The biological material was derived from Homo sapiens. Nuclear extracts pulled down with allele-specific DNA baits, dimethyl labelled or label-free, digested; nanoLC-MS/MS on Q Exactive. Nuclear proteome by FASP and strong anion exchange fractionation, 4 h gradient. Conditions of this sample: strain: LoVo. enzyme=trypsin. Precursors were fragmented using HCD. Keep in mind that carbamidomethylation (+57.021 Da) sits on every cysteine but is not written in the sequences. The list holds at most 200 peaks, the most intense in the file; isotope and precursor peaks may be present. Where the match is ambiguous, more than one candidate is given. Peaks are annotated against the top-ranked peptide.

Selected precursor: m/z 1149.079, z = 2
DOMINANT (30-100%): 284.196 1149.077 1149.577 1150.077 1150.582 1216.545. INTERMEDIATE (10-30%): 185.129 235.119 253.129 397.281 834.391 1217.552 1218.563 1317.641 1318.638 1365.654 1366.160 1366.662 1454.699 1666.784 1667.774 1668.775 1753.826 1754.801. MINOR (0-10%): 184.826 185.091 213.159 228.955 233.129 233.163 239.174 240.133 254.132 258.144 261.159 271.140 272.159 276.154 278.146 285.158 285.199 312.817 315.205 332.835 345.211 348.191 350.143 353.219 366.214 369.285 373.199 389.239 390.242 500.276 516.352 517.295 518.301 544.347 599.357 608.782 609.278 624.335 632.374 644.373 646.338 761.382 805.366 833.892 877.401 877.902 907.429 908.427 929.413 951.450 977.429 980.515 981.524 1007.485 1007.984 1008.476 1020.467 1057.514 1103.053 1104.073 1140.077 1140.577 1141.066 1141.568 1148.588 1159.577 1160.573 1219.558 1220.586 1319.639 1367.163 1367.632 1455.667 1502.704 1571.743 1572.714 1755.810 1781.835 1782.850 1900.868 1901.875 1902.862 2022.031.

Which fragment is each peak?
internal SP	185.091
b2	185.129
internal IV	213.159
internal LF-CO	233.163
internal HP	235.119
y2-H2O	258.144
internal LF	261.159
y2	276.154
b3	284.196
b3 iso1	285.199
internal LFS	348.191
a4	369.285
y3	389.239
y3 iso1	390.242
b4	397.281
y4-NH3	500.276
a5	516.352
y4	517.295
y4 iso1	518.301
b5	544.347
y5	646.338
y14++	833.892
y14++ iso1	834.391
y15++	877.401
y15++ iso1	877.902
b9	980.515
b9 iso1	981.524
y17++	1007.485
y17++ iso1	1007.984
y8	1020.467
precursor-H2O++	1140.077
precursor-NH3++	1140.577
precursor++	1149.077
precursor++ iso1	1149.577
precursor++ iso2	1150.077
precursor++ iso3	1150.582
y10	1220.586
y11	1317.641
y11 iso1	1318.638
y11 iso2	1319.639
y12	1454.699
y14	1666.784
y14 iso1	1667.774
y14 iso2	1668.775
y15	1753.826
y16	1900.868
y16 iso1	1901.875
y16 iso2	1902.862
b18	2022.031

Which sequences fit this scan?
#1 AIVLFSPDHPSLENMEQIEK (firm, 99%)

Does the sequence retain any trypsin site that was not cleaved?
Zero missed sites.

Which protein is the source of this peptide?
Nuclear receptor subfamily 2 group C member 1 (NR2C1, P13056), residues 504 to 523.

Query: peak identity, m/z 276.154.
The peak at m/z 276.154 is the ion y2, which here means the last 2 residues (EK), charge 1+.